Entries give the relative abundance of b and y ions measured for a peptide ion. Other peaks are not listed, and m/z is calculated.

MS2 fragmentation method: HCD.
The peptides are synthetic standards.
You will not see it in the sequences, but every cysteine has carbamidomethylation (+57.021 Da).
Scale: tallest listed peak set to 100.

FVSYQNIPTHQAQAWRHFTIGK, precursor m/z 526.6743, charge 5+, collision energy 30
[1314.707:2] [y(11)]
[1115.611:1] [y(9)]
[1044.574:1] [y(8)]
[889.466:40] [y(15)^2]
[840.940:15] [y(14)^2]
[790.416:27] [y(13)^2]
[739.341:10] [b(6)]
[721.886:20] [y(12)^2]
[711.708:4] [y(18)^3]
[702.393:1] [y(6)]
[669.022:1] [y(17)^3]
[657.857:13] [y(11)^2]
[631.008:4] [y(16)^3]
[625.298:7] [b(5)]
[622.338:3] [y(10)^2]
[593.313:100] [y(15)^3]
[565.334:3] [y(5)]
[560.962:13] [y(14)^3]
[527.280:38] [y(13)^3]
[497.239:1] [b(4)]
[418.266:6] [y(4)]
[334.176:7] [b(3)]
[317.218:6] [y(3)]
[247.144:18] [b(2)]
[204.134:18] [y(2)]
[147.113:6] [y(1)]

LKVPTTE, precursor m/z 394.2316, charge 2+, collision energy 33
[674.372:16] [y(6)]
[640.403:3] [b(6)]
[546.277:15] [y(5)]
[539.355:4] [b(5)]
[447.209:64] [y(4)]
[350.156:8] [y(3)]
[341.255:47] [b(3)]
[270.181:2] [b(5)^2]
[249.108:61] [y(2)]
[242.186:47] [b(2)]
[148.060:100] [y(1)]

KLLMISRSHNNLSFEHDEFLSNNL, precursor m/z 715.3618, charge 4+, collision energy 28
[1187.065:3] [y(20)^2]
[1150.068:6] [b(19)^2]
[1087.006:3] [y(18)^2]
[1076.534:7] [b(18)^2]
[1012.013:3] [b(17)^2]
[954.499:3] [b(16)^2]
[910.782:30] [y(23)^3]
[909.782:8] [b(23)^3]
[885.970:9] [b(15)^2]
[873.087:9] [y(22)^3]
[871.767:14] [b(22)^3]
[833.753:16] [b(21)^3]
[804.742:24] [b(20)^3]
[767.048:100] [b(19)^3]
[718.025:74] [b(18)^3]
[704.398:7] [b(12)^2]
[675.011:20] [b(17)^3]
[647.856:6] [b(11)^2]
[636.668:5] [b(16)^3]
[590.835:2] [b(10)^2]
[533.813:2] [b(9)^2]
[498.945:2] [b(13)^3]
[486.311:3] [b(4)]
[432.240:5] [b(11)^3]
[360.188:3] [y(3)]
[355.270:6] [b(3)]
[246.145:10] [y(2)]
[242.186:7] [b(2)]
[132.102:16] [y(1)]

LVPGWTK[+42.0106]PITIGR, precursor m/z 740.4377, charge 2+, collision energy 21
[1267.716:3] [y(11)]
[927.562:2] [y(8)]
[656.409:2] [y(6)]
[634.362:100] [y(11)^2]
[213.160:1] [b(2)]

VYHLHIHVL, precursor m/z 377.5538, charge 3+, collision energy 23
[900.484:3] [b(7)]
[763.425:6] [b(6)]
[731.456:15] [y(6)]
[650.341:3] [b(5)]
[618.372:10] [y(5)]
[516.293:100] [y(8)^2]
[513.282:2] [b(4)]
[500.280:22] [b(8)^2]
[481.313:4] [y(4)]
[450.746:50] [b(7)^2]
[434.761:48] [y(7)^2]
[400.198:6] [b(3)]
[368.229:9] [y(3)]
[366.232:3] [y(6)^2]
[325.674:2] [b(5)^2]
[309.690:2] [y(5)^2]
[263.139:4] [b(2)]
[231.170:12] [y(2)]
[132.102:13] [y(1)]

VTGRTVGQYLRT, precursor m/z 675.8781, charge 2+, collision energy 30
[1075.589:12] [b(10)]
[962.505:21] [b(9)]
[937.510:36] [y(8)]
[836.462:23] [y(7)]
[799.442:22] [b(8)]
[737.394:38] [y(6)]
[680.373:3] [y(5)]
[626.344:3] [y(11)^2]
[616.349:100] [b(11)^2]
[614.362:12] [b(6)]
[575.820:10] [y(10)^2]
[552.314:11] [y(4)]
[538.298:3] [b(10)^2]
[515.294:7] [b(5)]
[481.756:9] [b(9)^2]
[414.246:27] [b(4)]
[400.225:5] [b(8)^2]
[389.251:6] [y(3)]
[276.167:9] [y(2)]
[201.123:23] [b(2)]
[120.066:4] [y(1)]

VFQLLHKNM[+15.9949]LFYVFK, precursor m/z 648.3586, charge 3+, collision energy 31
[1205.639:13] [y(9)]
[1077.544:34] [y(8)]
[922.500:53] [y(14)^2]
[848.966:41] [y(13)^2]
[816.465:14] [y(6)]
[784.937:54] [y(12)^2]
[775.913:10] [b(12)^2]
[728.394:38] [y(11)^2]
[703.381:37] [y(5)]
[694.381:15] [b(11)^2]
[671.852:75] [y(10)^2]
[603.323:11] [y(9)^2]
[564.305:8] [b(9)^2]
[556.313:27] [y(4)]
[488.287:10] [b(4)]
[375.203:50] [b(3)]
[294.181:84] [y(2)]
[247.144:48] [b(2)]
[197.128:25] [y(3)^2]
[147.113:100] [y(1)]

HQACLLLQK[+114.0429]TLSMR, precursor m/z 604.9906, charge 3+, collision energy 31
[1090.604:28] [y(8)]
[977.520:55] [y(7)]
[964.503:22] [b(8)]
[849.461:69] [y(6)]
[836.445:42] [b(7)]
[819.926:2] [b(13)^2]
[774.423:5] [y(12)^2]
[723.361:99] [b(6)]
[710.890:2] [b(11)^2]
[654.348:3] [b(10)^2]
[610.277:80] [b(5)]
[607.323:100] [y(5)]
[603.824:7] [b(9)^2]
[602.348:3] [y(9)^2]
[545.805:16] [y(8)^2]
[506.276:35] [y(4)]
[497.193:32] [b(4)]
[489.263:15] [y(7)^2]
[425.234:17] [y(6)^2]
[418.726:4] [b(7)^2]
[393.191:38] [y(3)]
[362.184:14] [b(6)^2]
[337.162:5] [b(3)]
[306.159:9] [y(2)]
[305.642:16] [b(5)^2]
[266.125:23] [b(2)]
[249.100:13] [b(4)^2]
[175.119:17] [y(1)]

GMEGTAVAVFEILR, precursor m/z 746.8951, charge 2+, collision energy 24
[1304.721:8] [y(12)]
[1205.587:1] [b(12)]
[1175.678:27] [y(11)]
[1118.657:13] [y(10)]
[1092.503:1] [b(11)]
[1017.609:47] [y(9)]
[963.460:3] [b(10)]
[946.572:69] [y(8)]
[847.504:100] [y(7)]
[816.392:7] [b(9)]
[776.466:39] [y(6)]
[717.324:11] [b(8)]
[677.398:38] [y(5)]
[652.864:7] [y(12)^2]
[646.286:15] [b(7)]
[547.218:17] [b(6)]
[530.330:12] [y(4)]
[476.181:9] [b(5)]
[401.287:6] [y(3)]
[375.133:4] [b(4)]
[318.112:8] [b(3)]
[288.203:7] [y(2)]
[189.069:13] [b(2)]
[175.119:5] [y(1)]

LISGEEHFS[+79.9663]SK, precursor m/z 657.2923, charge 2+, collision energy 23
[1087.409:100] [y(9)]
[1000.377:10] [y(8)]
[913.441:18] [b(8)]
[814.313:4] [y(6)]
[766.373:5] [b(7)]
[685.271:9] [y(5)]
[600.750:23] [y(10)^2]
[548.212:5] [y(4)]
[544.208:60] [y(9)^2]
[500.271:4] [b(5)]
[401.143:4] [y(3)]
[314.207:12] [b(3)]
[227.175:50] [b(2)]
[147.113:4] [y(1)]

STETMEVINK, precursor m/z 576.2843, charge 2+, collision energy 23
[1005.456:2] [b(9)]
[963.482:100] [y(8)]
[891.413:7] [b(8)]
[834.439:84] [y(7)]
[778.329:10] [b(7)]
[733.391:44] [y(6)]
[679.260:8] [b(6)]
[602.351:38] [y(5)]
[550.218:4] [b(5)]
[532.768:11] [y(9)^2]
[482.244:15] [y(8)^2]
[473.308:18] [y(4)]
[419.177:15] [b(4)]
[374.240:23] [y(3)]
[367.199:1] [y(6)^2]
[318.130:15] [b(3)]
[261.156:30] [y(2)]
[189.087:57] [b(2)]
[147.113:9] [y(1)]